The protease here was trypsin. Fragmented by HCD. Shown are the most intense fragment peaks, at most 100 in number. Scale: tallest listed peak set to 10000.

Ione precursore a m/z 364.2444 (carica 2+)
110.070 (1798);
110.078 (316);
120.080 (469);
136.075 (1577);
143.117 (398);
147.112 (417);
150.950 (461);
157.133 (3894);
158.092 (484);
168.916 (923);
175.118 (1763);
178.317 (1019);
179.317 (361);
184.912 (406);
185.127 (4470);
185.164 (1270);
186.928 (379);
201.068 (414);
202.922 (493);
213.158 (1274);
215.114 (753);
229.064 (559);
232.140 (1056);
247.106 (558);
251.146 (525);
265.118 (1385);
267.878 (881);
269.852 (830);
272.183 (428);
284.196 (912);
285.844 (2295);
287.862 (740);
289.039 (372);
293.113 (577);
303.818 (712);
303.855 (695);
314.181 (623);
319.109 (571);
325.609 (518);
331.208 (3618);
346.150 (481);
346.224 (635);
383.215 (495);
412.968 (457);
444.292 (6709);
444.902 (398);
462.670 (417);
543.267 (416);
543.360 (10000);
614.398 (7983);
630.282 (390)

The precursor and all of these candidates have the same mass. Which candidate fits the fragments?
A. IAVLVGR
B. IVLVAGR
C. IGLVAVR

IAVLVGR, labeled A.

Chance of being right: 99%
Fragment annotation: y1 +R = 175.118, y2 +G = 232.140, y3 +V = 331.208, y4 +L = 444.292, y5 +V = 543.360, y5++ = 272.183, y6 +A = 614.398, b2 +IA = 185.127, b3 +V = 284.196, y1-NH3 = 158.092, y2-NH3 = 215.114, y3-NH3 = 314.181, a2 = 157.133, internal VL-CO = 185.164, internal VL = 213.158